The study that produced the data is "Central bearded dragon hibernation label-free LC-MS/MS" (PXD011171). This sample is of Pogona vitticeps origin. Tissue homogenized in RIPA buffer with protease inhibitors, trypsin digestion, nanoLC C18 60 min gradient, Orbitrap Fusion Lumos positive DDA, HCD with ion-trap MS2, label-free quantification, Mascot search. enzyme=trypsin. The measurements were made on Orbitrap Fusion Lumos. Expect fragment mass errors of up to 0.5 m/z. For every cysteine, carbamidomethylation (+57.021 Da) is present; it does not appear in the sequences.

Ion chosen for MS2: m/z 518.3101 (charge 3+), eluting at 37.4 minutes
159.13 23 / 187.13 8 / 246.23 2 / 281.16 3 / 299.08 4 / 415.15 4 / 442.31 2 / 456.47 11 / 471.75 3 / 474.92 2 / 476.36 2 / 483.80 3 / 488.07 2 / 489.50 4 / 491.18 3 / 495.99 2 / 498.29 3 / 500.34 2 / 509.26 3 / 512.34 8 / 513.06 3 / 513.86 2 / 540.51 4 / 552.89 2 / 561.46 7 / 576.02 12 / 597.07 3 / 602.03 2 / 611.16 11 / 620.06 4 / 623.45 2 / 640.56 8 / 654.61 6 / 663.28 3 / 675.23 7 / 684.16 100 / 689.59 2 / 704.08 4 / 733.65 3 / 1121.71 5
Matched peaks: {"a2": 159.13, "b2": 187.13, "y12 3+": 456.47, "y8 2+": 471.75, "parent-H2O 3+": 512.34, "y9 2+": 540.51, "y10 2+": 576.02, "b6": 611.16, "y11 2+": 640.56, "b12 2+": 654.61, "y12 2+": 684.16, "b13 2+": 704.08, "y13 2+": 733.65}
Candidate peptides:
  SVSEAHLKRSIVVK (99%)
Mods: none
Formula: C68H121N21O20
Calculated mass: 1551.9097 Da
Precursor error: -0.8 ppm
Matched intensity: 69%
Cleavages seen: 8 of 13
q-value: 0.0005
Precursor neutral mass: 1551.908 Da
Residues whose order the peaks leave open: L7-V12